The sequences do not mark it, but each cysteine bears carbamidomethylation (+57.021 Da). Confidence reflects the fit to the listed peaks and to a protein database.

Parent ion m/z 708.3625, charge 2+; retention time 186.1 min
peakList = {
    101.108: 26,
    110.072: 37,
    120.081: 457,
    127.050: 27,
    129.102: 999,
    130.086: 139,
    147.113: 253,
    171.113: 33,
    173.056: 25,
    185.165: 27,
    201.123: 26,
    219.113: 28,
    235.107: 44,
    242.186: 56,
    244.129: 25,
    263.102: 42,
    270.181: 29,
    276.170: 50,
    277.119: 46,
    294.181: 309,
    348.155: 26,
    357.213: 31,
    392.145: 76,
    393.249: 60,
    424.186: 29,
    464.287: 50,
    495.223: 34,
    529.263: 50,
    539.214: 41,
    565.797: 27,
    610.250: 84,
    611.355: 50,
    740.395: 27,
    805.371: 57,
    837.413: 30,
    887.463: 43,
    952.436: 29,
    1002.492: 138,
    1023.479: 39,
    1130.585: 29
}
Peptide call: GDLKDFEFAVFK
Estimated confidence: very strong
Other possibilities: none
PTMs: none | Share of listed intensity explained: 93% | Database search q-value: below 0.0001 | From protein: Leucine-specific-binding protein LivK (L490_2724, A0ABR4RJF3) | Position in protein: 350-361 | Species: Bordetella bronchiseptica | Order taken from the database: G1-D2
Peak assignments:
147.113  y1
294.181  y2
393.249  y3
464.287  y4
611.355  y5
740.395  y6
887.463  y7
1002.492  y8
1130.585  y9
565.797  y9++
173.056  b2
529.263  b5
805.371  b7
952.436  b8
1023.479  b9
129.102  y1-H2O
130.086  y1-NH3
276.170  y2-H2O
171.113  internal AV
219.113  internal FA
235.107  internal DF-CO
242.186  internal LK
244.129  internal KD
263.102  internal DF
277.119  internal FE
348.155  internal EFA
357.213  internal DLK
392.145  internal DFE
424.186  internal FEF
495.223  internal FEFA
539.214  internal DFEF
101.108  immonium K
120.081  immonium F

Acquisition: Biological source: Bordetella bronchiseptica. Conditions of this sample: material: cells; medium: Stainer-Scholte medium. For digestion, trypsin was used. These spectra were measured on Q Exactive.